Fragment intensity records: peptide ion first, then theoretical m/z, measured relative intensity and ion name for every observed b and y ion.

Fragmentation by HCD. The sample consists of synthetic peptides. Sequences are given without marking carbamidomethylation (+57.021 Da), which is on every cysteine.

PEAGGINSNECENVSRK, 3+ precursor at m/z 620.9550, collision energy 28
227.103 33 b2
298.140 11 b3
355.161 2 b4
390.246 7 y3
412.183 4 b5
446.719 6 y7^2
489.314 4 y4
525.267 7 b6
568.262 2 y9^2
603.357 7 y5
611.778 6 y10^2
639.310 4 b7
668.799 11 y11^2
725.341 4 y12^2
726.342 2 b8
732.400 6 y6
753.852 9 y13^2
782.363 30 y14^2
817.881 100 y15^2
840.385 2 b9
882.402 37 y16^2
892.431 9 y7
969.427 4 b10
1021.473 4 y8

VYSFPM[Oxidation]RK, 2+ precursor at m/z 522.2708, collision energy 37
147.113 7 y1
263.139 61 b2
274.155 25 y4^2
303.214 7 y2
347.689 14 y5^2
350.171 25 b3
391.205 11 y6^2
450.249 5 y3
472.737 18 y7^2
547.302 100 y4
694.370 25 y5
781.403 91 y6
944.466 18 y7

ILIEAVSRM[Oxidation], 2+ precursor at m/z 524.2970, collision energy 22
166.053 57 y1
227.175 100 b2
322.154 8 y2
340.259 29 b3
409.186 34 y3
411.213 70 y7^2
441.774 4 b8^2
467.755 10 y8^2
469.302 22 b4
508.255 35 y4
540.339 16 b5
579.292 49 y5
639.408 13 b6
708.334 74 y6
821.419 91 y7
882.541 26 b8
934.503 10 y8

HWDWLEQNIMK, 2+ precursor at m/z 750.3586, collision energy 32
147.113 44 y1
278.153 50 y2
324.146 100 b2
391.237 11 y3
434.193 9 b6^2
439.172 26 b3
505.280 23 y4
555.244 7 b8^2
611.786 6 b9^2
625.252 29 b4
633.339 22 y5
738.336 40 b5
762.381 29 y6
867.378 31 b6
875.466 21 y7
995.437 25 b7
1061.545 30 y8
1109.480 58 b8
1176.572 83 y9
1222.564 28 b9
1362.651 46 y10

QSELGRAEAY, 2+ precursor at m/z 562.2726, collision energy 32
182.081 92 y1
216.098 13 b2
253.118 33 y2
345.140 8 b3
471.736 19 b9^2
609.299 4 y5
666.321 100 y6
779.405 64 y7
871.427 13 b8
908.447 68 y8
942.464 11 b9
995.479 42 y9

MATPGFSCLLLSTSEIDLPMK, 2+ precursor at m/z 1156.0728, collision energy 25
147.113 2 y1
203.085 3 b2
304.133 5 b3
375.206 31 y3
488.290 10 y4
603.317 6 y5
605.275 4 b6
692.307 2 b7
716.401 3 y6
932.476 4 y8
965.422 4 b9
1004.510 100 y18^2
1033.523 8 y9
1055.034 23 y19^2
1078.506 2 b10
1120.555 30 y10
1191.590 7 b11
1233.640 24 y11
1346.724 12 y12
1379.670 2 b13
1459.808 7 y13
1619.838 6 y14
1706.870 13 y15
1708.828 2 b16
1853.939 2 y16
1936.939 3 b18

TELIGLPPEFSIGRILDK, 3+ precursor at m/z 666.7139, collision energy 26
147.113 1 y1
231.098 44 b2
262.140 1 y2
344.182 40 b3
457.266 7 b4
514.287 5 b5
627.371 3 b6
637.859 2 y11^2
686.385 100 y12^2
742.927 10 y13^2
771.438 98 y14^2
827.980 47 y15^2
884.522 36 y16^2
1274.710 2 y11
1371.763 3 y12

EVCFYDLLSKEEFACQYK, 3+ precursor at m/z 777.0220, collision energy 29
147.113 15 y1
229.118 21 b2
310.176 18 y2
389.149 11 b3
408.689 3 y6^2
438.235 8 y3
598.265 24 y4
601.779 11 y9^2
645.295 28 y10^2
669.302 28 y5
699.281 11 b5
701.837 23 y11^2
758.379 35 y12^2
815.893 62 y13^2
816.371 79 y6
897.424 100 y14^2
927.392 4 b7
945.413 24 y7
946.416 9 b15^2
970.959 78 y15^2
1050.974 80 y16^2
1074.456 39 y8
1202.551 13 y9
1289.583 40 y10
1402.667 12 y11
1515.751 4 y12
1630.778 3 y13

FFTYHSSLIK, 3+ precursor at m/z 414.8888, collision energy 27
147.113 60 y1
260.197 18 y2
295.144 15 b2
342.706 68 y6^2
348.661 2 b5^2
373.281 3 y3
396.192 6 b3
424.237 49 y7^2
460.313 15 y4
474.761 100 y8^2
547.345 53 y5
548.295 87 y9^2
684.404 71 y6
847.467 28 y7
870.378 3 b7
948.515 6 y8
983.462 3 b8